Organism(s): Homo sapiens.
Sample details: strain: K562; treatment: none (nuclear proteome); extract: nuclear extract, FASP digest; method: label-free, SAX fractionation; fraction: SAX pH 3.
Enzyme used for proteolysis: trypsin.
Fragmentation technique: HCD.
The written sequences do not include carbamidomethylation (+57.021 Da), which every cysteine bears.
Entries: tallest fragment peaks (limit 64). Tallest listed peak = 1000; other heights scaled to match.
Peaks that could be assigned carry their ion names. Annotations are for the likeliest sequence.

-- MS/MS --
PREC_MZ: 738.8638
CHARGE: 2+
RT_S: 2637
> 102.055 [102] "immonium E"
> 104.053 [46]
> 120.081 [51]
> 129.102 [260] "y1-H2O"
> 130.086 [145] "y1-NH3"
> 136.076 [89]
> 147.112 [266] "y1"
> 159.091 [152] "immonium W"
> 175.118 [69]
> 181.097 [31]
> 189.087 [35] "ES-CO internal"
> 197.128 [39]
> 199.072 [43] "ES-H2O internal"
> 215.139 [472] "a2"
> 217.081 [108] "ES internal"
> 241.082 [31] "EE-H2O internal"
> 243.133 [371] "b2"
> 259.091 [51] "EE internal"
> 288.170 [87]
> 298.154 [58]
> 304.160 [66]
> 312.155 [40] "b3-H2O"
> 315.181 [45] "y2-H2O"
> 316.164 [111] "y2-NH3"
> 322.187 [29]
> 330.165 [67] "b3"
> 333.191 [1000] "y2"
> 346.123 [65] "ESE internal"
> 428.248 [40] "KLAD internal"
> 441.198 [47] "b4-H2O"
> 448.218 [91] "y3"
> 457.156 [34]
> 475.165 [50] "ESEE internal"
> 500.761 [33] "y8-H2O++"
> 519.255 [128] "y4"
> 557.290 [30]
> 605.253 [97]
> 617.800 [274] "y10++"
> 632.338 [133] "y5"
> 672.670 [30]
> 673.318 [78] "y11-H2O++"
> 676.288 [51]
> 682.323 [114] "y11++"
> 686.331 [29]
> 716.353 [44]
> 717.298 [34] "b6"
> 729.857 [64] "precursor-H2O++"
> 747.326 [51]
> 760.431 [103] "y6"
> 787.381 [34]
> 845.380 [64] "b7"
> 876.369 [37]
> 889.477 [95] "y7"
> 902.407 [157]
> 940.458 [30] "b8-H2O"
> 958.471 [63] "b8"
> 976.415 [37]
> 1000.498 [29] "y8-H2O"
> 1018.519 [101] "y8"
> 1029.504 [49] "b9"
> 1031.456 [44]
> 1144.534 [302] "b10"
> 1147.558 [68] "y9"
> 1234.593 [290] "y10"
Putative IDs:
1) LESEEEKLADWK (confidence 0.99)
Calculated mass: 1475.7144 Da
Mass error: -0.9 ppm
Matched intensity: 82%
Bond coverage: 11 of 11
Taxon: Homo sapiens